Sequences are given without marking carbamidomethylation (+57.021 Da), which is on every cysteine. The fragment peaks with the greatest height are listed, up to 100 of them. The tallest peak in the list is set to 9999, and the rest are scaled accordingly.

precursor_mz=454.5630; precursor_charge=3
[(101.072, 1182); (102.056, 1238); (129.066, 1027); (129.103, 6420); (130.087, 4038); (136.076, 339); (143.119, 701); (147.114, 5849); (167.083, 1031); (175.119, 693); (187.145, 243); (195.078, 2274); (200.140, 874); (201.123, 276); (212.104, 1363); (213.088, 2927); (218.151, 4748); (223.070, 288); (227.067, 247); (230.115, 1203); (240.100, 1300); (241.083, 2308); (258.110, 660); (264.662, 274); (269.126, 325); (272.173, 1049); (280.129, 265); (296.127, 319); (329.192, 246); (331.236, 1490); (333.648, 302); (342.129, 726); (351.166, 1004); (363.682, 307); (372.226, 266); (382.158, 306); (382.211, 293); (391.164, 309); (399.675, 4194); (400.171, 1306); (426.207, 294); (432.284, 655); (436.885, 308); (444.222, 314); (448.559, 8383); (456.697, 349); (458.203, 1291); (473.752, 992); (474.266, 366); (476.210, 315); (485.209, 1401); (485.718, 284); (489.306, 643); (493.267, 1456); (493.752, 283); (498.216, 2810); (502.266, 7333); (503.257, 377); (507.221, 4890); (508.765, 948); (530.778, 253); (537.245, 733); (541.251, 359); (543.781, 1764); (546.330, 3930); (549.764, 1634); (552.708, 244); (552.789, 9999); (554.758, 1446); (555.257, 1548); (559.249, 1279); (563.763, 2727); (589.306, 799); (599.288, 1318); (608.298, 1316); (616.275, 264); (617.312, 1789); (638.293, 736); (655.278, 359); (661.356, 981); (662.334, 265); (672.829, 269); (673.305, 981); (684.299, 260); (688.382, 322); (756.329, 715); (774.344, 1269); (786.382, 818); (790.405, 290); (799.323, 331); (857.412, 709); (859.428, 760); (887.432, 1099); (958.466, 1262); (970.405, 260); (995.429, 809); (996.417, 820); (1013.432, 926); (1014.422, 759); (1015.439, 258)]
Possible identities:
  QETGREDGGTLAK [high]
PTMs: none; Elemental formula: C54H92N18O23; Monoisotopic mass: 1360.6583 Da; Explained intensity: 68%; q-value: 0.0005; Measured neutral mass: 1360.667 Da; Stretches of unproven order: none
Labelled peaks: [(101.072, "a1"), (102.056, "immonium E"), (129.103, "y1-18"), (130.087, "y1-17"), (147.114, "y1"), (200.140, "y2-18"), (201.123, "y2-17"), (218.151, "y2"), (230.115, "a2"), (240.100, "b2-18"), (241.083, "b2-17"), (258.110, "b2"), (264.662, "y6-18(2+)"), (331.236, "y3"), (342.129, "b3-17"), (351.166, "b6(2+)"), (399.675, "b7-18(2+)"), (400.171, "b7-17(2+)"), (432.284, "y4"), (444.222, "internal ETGR"), (448.559, "precursor-18(3+)"), (456.697, "b9-18(2+)"), (458.203, "internal GRED"), (473.752, "y9(2+)"), (489.306, "y5"), (493.752, "y10-17(2+)"), (502.266, "y10(2+)"), (507.221, "b10-18(2+)"), (543.781, "y11-18(2+)"), (546.330, "y6"), (552.789, "y11(2+)"), (555.257, "b5-17"), (563.763, "b11-18(2+)"), (599.288, "b12-18(2+)"), (617.312, "y12(2+)"), (661.356, "y7"), (684.299, "b6-17"), (790.405, "y8"), (799.323, "b7-17"), (1013.432, "b10-18"), (1014.422, "b10-17"), (1015.439, "b10-17 13C")]

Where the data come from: Sample conditions: run type: standard; material: synthetic tryptic peptide pool. Precursors were fragmented using HCD; instrument: Orbitrap Fusion ETD. The peptides are synthetic standards.